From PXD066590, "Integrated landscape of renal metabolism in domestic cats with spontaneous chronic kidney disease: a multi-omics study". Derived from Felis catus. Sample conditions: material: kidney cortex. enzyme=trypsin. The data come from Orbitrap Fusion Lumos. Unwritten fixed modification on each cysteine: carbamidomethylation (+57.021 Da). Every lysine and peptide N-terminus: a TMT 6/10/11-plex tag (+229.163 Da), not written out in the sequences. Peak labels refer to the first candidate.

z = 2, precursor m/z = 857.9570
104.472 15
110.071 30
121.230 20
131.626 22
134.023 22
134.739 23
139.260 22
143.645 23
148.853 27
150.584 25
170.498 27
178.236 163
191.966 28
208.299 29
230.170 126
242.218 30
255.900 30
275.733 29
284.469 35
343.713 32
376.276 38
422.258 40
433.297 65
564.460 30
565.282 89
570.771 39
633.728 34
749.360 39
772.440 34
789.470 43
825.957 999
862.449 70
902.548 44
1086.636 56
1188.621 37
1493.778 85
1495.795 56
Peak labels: 376.276 [y1 +K], 433.297 [y2 +G], 789.470 [y5 +QVE], 902.548 [y6 +I], 565.282 [b3 +GYD], 772.440 [y5-NH3], 1086.636 [y8-CH4SO], 862.449 [b6-CH4SO], 422.258 [a2], 825.957 [precursor-CH4SO++], 230.170 [tag ion]
Rank 1: GYDM[+15.9949]TIQVEGK 0.90
Mods: oxidation on M4; Formula: C69[13C]8H125N15[15N]2O24S; Calculated monoisotopic mass: 1713.9013 Da; Cleavages seen: 5 of 10; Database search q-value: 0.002; Protein: Pregnancy zone protein-like (PZP, A0ABI7YCX2); Position in protein: 313-323; Observed mass: 1713.899 Da